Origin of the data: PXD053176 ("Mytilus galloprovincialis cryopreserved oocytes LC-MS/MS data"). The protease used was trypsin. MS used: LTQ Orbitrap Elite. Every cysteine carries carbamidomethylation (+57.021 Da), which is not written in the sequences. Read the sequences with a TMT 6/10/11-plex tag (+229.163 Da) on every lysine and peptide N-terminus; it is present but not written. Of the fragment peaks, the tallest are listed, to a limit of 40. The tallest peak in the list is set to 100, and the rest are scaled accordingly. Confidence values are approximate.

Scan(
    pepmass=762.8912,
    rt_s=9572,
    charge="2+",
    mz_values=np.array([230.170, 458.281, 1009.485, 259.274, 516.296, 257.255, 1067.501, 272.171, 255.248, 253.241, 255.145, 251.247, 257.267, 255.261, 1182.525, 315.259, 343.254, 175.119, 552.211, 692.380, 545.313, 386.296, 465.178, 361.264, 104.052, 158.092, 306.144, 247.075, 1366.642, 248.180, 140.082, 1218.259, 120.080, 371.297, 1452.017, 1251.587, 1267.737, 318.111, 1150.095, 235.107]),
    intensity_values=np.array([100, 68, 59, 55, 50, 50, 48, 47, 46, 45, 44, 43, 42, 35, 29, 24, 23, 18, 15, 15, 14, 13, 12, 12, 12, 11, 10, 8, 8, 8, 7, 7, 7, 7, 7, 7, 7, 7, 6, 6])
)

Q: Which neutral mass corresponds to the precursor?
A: Multiplying (m/z − 1.00728) by 2 gives a neutral mass of 1523.768 Da.

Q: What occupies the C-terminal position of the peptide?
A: Residue: arginine (R).

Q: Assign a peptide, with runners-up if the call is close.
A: LN(deam)SFAMDMIPR, probability 0.99

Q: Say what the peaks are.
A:
ion	m/z
cleaved tag	230.17
b2	458.28
b7	1009.49
y4	516.30
y9	1067.50
y2	272.17
y2-NH3	255.15
y10	1182.53
a1	315.26
b1	343.25
y1	175.12
b4	692.38
b3	545.31
int FAMD	465.18
imm. M	104.05
y1-NH3	158.09
int SFA	306.14
int MD	247.08
imm. F	120.08
int AMD	318.11
int SF	235.11

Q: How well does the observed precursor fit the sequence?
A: By calculation the m/z is 762.8912, which means an error of 0.0 ppm.

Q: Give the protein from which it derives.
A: NAD(P) transhydrogenase, mitochondrial (MGAL_10B079845, A0A8B6HSX3), residues 161 to 171.